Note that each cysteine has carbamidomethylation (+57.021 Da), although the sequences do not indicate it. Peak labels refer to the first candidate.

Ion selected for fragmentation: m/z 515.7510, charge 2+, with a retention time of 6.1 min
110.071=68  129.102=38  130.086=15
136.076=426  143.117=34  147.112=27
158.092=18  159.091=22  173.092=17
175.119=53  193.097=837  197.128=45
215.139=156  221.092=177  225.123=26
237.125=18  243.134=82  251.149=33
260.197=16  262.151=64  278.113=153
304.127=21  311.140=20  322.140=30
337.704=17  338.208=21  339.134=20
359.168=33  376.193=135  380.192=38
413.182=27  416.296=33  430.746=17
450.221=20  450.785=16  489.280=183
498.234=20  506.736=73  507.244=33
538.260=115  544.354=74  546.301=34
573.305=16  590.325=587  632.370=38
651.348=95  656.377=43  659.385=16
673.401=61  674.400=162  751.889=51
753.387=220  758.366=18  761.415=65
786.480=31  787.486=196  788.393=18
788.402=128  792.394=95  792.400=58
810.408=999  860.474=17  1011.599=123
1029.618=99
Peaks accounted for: [(175.119, "y1"), (262.151, "y2"), (376.193, "y3"), (489.280, "y4"), (590.325, "y5"), (753.387, "y6"), (810.408, "y7"), (221.092, "b2"), (278.113, "b3"), (158.092, "y1-NH3"), (359.168, "y3-NH3"), (792.400, "y7-H2O"), (193.097, "a2"), (197.128, "internal-TI-H2O"), (215.139, "internal-TI"), (304.127, "internal-GYT-H2O"), (322.140, "internal-GYT"), (136.076, "imm Y")]
Peptide: GYGYTINSR
Certainty: firm, 99%
PTMs: none | Molecular formula: C45H67N13O15 | Calculated mass: 1029.4880 Da | Explained intensity: 65% | Bond coverage: 7 of 8 | Measured neutral mass: 1029.487 Da

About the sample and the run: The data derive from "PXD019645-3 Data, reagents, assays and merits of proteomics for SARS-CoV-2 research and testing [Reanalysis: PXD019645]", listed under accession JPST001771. Recorded for this sample: material: cells. Digestion enzyme: trypsin. Instrument: Orbitrap Fusion Lumos.